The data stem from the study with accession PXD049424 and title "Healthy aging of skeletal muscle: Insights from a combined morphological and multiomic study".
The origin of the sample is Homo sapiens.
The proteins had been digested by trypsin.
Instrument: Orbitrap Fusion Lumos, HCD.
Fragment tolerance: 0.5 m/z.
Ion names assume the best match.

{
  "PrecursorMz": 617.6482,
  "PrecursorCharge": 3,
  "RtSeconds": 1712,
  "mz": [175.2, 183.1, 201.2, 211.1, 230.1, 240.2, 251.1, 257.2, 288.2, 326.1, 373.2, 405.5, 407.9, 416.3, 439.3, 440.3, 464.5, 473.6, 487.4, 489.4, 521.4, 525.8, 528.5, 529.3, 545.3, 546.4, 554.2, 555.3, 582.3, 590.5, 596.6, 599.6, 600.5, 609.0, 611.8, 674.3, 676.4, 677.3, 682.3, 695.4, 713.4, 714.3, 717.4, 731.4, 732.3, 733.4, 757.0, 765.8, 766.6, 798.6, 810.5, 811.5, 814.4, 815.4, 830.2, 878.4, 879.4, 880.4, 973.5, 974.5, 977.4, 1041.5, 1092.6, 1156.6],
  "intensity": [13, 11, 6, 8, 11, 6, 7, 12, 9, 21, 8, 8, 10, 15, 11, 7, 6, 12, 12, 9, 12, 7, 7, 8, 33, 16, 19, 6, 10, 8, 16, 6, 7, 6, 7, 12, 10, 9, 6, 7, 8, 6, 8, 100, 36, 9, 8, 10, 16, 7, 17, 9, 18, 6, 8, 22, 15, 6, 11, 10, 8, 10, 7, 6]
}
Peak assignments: 175.2: y1, 240.2: b2-NH3, 257.2: b2, 288.2: y2, 416.3: y3, 439.3: a4, 487.4: b8++, 521.4: y8++, 545.3: y4, 546.4: y4 iso1, 582.3: b5, 611.8: precursor-H2O+++, 674.3: y5, 695.4: b6, 713.4: y6-H2O, 731.4: y6, 732.3: y6 iso1, 810.5: b7, 811.5: b7 iso1, 878.4: y7, 879.4: y7 iso1, 973.5: b8, 1041.5: y8, 1156.6: y9
Best match: KKPLDIDYM[+15.9949]GEEQLR (secure)
PTMs: oxidation on M9; Matched intensity: 53%; Species: Homo sapiens